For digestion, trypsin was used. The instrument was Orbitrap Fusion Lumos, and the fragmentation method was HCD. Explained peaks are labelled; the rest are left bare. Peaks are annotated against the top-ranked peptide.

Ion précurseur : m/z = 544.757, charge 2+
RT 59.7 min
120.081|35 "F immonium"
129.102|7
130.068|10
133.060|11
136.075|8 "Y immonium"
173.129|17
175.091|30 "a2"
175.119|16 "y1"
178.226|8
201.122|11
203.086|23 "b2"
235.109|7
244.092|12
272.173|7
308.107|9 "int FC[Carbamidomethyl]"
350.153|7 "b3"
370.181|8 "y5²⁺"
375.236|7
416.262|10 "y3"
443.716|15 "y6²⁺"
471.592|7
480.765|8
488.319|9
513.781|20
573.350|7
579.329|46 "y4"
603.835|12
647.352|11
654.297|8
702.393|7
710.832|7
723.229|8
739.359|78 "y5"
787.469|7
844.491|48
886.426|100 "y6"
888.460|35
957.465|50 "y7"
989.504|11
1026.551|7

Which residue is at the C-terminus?
Arginine (R).

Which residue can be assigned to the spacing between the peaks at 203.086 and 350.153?
Observed difference: 147.067. Matching residue: phenylalanine (F). Residue mass: 147.068.

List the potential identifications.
{"MAFC[Carbamidomethyl]YQIR": "very high"}

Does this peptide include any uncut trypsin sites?
No missed sites.